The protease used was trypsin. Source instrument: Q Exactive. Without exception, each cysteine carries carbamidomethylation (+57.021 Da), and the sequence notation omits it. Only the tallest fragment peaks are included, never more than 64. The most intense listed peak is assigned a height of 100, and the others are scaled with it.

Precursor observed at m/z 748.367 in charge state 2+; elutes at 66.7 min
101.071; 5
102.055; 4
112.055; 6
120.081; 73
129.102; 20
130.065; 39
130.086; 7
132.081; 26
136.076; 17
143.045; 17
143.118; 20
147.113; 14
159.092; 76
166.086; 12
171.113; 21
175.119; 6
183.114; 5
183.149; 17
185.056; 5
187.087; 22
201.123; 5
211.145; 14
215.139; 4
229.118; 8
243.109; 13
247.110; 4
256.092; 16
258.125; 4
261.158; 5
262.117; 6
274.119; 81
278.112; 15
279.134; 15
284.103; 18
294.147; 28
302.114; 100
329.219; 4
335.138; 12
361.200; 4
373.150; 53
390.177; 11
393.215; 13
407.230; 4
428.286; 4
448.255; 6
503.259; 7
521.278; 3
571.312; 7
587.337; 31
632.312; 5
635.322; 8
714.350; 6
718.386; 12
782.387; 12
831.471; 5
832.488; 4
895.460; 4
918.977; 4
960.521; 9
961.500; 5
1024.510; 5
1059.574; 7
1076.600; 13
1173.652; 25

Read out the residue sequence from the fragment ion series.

Precursor: m/z 748.367; charge: 2+; neutral mass: 1494.719 Da.

y series, reading in from the C-terminus, initial value water plus a proton (19.018):
y1 147.113: +128.095 = K
y2 294.147: +147.034 = M(+15.99)
y3 393.215: +99.068 = V
y4 521.278: +128.063 = Q
y5 635.322: +114.044 = N
y6 782.387: +147.065 = F
y7 895.460: +113.073 = L/I
y8 1024.510: +129.050 = E
Step from the final y ion to the whole peptide (MH+): 471.22 = residues not identified by this step

b series, N-terminal end first, starting from the mass of a proton (1.007):
b2 302.114: +301.107 = a gap (could be D + W, in either order)
b3 373.150: +71.036 = A
b? 714.350: +341.200 = residues not identified by this step

Across the two ladders, b 373.150 to the complement of y 1024.510: 99.07 = V

Combined: <301.107>AVELFNQVM[Oxidation]K. These steps give only the mass of each gap. L is written for L/I.

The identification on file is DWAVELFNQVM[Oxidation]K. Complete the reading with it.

DW weighs 301.106, for the gap of 301.107.
Whole peptide: calculated 1494.718 Da, measured 1494.719.

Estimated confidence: 99%
Fragment ions:
mz,ion
101.071,immonium Q
102.055,immonium E
120.081,immonium F
129.102,y1-H2O
130.086,y1-NH3
143.118,AV-CO internal
147.113,y1
159.092,immonium W
171.113,AV internal
201.123,VE-CO internal
229.118,VE internal
243.109,NQ internal
247.110,VM[Oxidation] internal
258.125,WA internal
261.158,LF internal
262.117,FN internal
274.119,a2
284.103,b2-H2O
294.147,y2
302.114,b2
329.219,y3-CH4SO
373.150,b3
390.177,FNQ internal
393.215,y3
503.259,LFNQ internal
521.278,y4
635.322,y5
714.350,b6
718.386,y6-CH4SO
782.387,y6
831.471,y7-CH4SO
895.460,y7
960.521,y8-CH4SO
1024.510,y8